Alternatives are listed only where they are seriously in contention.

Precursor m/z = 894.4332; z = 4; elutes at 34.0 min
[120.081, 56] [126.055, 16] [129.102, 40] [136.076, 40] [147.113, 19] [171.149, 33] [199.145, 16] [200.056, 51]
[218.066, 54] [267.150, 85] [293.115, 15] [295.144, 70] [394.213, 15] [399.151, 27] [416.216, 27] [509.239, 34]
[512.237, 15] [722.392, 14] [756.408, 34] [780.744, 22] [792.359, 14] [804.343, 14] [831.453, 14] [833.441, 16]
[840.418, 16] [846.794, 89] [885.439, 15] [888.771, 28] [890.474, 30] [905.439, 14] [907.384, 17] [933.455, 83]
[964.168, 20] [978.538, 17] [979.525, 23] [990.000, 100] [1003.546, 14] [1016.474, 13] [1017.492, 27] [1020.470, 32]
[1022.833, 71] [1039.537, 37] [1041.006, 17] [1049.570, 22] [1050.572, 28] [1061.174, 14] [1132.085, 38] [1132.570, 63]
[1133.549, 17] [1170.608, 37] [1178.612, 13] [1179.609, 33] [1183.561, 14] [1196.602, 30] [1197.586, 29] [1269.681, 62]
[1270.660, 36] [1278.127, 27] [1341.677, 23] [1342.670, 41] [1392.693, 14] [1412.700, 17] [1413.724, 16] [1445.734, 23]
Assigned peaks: y(18)++ 990.000; a(2) 267.150; y(17)++ 933.455; y(28)+++ 1022.833; b(2) 295.144; immonium F 120.081; immonium Y 136.076; y(1)-H2O 129.102; y(21)++ 1132.085; y(19)++ 1039.537; b(4) 509.239; b(9) 1020.470; y(22)++ 1196.602; DPGE internal 399.151; y(23)++ 1278.127; y(1) 147.113; b(8) 907.384; y(15)++ 840.418; PGEDI internal 512.237; b(3) 394.213; b(7) 792.359; y(29)+++ 1061.174
Candidates:
  FFVDPGEDIYEGQVIGENSRGDDMTVNITKTK - probable, 90%
Modifications: none | Precursor mass error: +2.9 ppm | Explained intensity: 44% | Backbone bonds with an ion: 13 of 31 | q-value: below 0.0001 | Measured neutral mass: 3573.704 Da | Order taken from the database: P5-E7, G12-Q13, G16-E17, N18-T31
Another precursor seems to contribute: VSTSAYEAFDTNLLQK, charge 2, m/z 893.95; its peaks: y(7) 831.453; y(9) 1049.570; y(10) 1178.612; y(11) 1341.677; y(12) 1412.700

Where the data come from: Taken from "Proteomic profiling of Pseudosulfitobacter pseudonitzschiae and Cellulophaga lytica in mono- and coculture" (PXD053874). The study's record names Cellulophaga lytica and Pseudosulfitobacter pseudonitzschiae. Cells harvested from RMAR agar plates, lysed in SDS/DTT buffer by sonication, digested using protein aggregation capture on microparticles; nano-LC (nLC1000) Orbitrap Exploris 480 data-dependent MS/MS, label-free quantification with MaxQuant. Proteins were digested with trypsin. The mass spectrometer used was Orbitrap Exploris 480, with HCD as the fragmentation method.